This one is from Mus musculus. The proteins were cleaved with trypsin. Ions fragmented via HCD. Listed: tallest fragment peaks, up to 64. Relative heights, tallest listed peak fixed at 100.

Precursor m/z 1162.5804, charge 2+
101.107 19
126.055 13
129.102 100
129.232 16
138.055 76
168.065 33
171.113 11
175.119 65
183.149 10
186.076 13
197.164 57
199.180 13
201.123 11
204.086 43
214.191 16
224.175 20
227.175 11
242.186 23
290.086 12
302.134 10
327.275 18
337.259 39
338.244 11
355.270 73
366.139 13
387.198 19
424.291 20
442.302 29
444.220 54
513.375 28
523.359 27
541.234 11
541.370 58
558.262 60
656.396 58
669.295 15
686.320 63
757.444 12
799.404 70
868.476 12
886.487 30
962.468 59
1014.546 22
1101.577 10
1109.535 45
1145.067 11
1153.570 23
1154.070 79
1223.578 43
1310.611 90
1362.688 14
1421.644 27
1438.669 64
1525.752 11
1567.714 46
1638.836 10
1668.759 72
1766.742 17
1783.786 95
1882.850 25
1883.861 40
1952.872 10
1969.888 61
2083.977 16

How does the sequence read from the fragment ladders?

The neutral mass of the precursor (m/z 1162.5804, 2+) is 2323.146 Da.

y series, reading in from the C-terminus, initial value water plus a proton (19.018):
y1 175.119: +156.101 = R
y3 387.198: +212.079 = a gap consistent with D + P
y4 444.220: +57.022 = G
y5 558.262: +114.042 = N
y6 686.320: +128.058 = Q
y7 799.404: +113.084 = L/I
y8 962.468: +163.064 = Y
y9 1109.535: +147.067 = F
y10 1223.578: +114.043 = N
y11 1310.611: +87.033 = S
y12 1438.669: +128.058 = Q
y13 1567.714: +129.045 = E
y14 1668.759: +101.045 = T
y15 1783.786: +115.027 = D
y16 1882.850: +99.064 = V
y17 1969.888: +87.038 = S
Gap between the last y ion and the whole peptide (MH+): 354.27 = a stretch that the mass alone does not identify

b-ion series, N-terminus onward, starting at 1.007 (a proton):
b2 242.186: +241.179 = a gap consistent with K + L/I
b3 355.270: +113.084 = L/I
b4 442.302: +87.032 = S
b5 541.370: +99.068 = V
b6 656.396: +115.026 = D
b7 757.444: +101.048 = T
b8 886.487: +129.043 = E
b9 1014.546: +128.059 = Q
b10 1101.577: +87.031 = S
b12 1362.688: +261.111 = a gap consistent with F + N
b13 1525.752: +163.064 = Y
b14 1638.836: +113.084 = L/I

These singly charged ions give only part of the sequence: [gap 241.179]LSVDTEQSNFYLQNG[gap 212.079]R. Each L may be isoleucine.

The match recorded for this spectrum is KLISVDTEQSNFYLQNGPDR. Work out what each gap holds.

241.179: KL, 241.179 by calculation
212.079: PD, 212.080 by calculation
Whole peptide: calculated 2323.144 Da, measured 2323.146.

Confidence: firm, 99%
Annotation:
y15	1783.786
y11	1310.611
p-NH3²⁺	1154.070
b3	355.270
y14	1668.759
y7	799.404
y1	175.119
y12	1438.669
y6	686.320
y17	1969.888
y5	558.262
y8	962.468
b6	656.396
b5	541.370
y4	444.220
y13	1567.714
y9	1109.535
y10	1223.578
y16 isotope	1883.861
b3-H2O	337.259
b8	886.487
b4	442.302
a5	513.375
b5-H2O	523.359
y12-NH3	1421.644
y16	1882.850
b2	242.186
p-H2O²⁺	1153.570
b9	1014.546
b2-H2O	224.175
b4-H2O	424.291
a1	101.107
y3	387.198
a3	327.275
a2	214.191
y6-NH3	669.295
b12	1362.688
internal LI-CO	199.180
b7	757.444
b8-H2O	868.476
b13	1525.752
y5-NH3	541.234
b3-NH3	338.244
internal IS	201.123
internal LI	227.175
internal SVD	302.134
b14	1638.836
b10	1101.577
y17-NH3	1952.872